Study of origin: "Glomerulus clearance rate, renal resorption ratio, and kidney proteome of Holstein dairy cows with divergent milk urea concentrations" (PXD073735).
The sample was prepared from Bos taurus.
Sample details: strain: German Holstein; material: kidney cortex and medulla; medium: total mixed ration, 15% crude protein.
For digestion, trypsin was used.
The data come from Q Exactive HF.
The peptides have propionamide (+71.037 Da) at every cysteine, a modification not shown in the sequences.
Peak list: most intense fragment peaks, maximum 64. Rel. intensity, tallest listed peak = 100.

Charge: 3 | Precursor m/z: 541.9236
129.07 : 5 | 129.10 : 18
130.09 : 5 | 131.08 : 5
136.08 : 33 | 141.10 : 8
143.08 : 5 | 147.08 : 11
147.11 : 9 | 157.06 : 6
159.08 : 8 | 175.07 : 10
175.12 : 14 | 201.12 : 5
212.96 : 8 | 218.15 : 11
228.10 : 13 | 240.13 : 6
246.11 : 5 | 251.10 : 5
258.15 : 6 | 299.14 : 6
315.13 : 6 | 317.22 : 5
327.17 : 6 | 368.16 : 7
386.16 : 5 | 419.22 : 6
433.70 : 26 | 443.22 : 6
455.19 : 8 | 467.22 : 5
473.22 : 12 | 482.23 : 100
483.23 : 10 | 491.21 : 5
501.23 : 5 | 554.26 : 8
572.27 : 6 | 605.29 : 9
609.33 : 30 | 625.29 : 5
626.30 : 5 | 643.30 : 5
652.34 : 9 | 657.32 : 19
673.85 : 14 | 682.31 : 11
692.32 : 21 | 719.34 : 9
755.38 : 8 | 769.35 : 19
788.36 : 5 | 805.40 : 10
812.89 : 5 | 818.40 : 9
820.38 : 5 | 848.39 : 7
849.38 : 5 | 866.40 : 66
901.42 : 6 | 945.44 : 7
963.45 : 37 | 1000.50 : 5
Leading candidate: SSASASVAPPSSYQER
Assignment confidence: 99%
Alternatives: n/a
Formula: C67H106N20O27
Mass error: -2.9 ppm
Share of listed intensity explained: 58%
Backbone bonds with an ion: 8 of 15
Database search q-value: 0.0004
Neutral mass: 1622.749 Da
Fragment annotation:
mz,ion
131.08,int(SA-CO)
136.08,immonium Y
147.08,a2
157.06,b2-H2O
159.08,int(SA)
175.07,b2
175.12,y1
228.10,b3-H2O
240.13,int(ASV-H2O)
246.11,b3
251.10,int(SY)
258.15,int(ASV)
315.13,b4-H2O
386.16,b5-H2O
433.70,y7^2+
473.22,y8-H2O^2+
482.23,y8^2+
491.21,b6
572.27,b7-H2O
643.30,b8-H2O
682.31,y5
769.35,y6
848.39,y7-H2O
849.38,y7-NH3
866.40,y7
945.44,y8-H2O
963.45,y8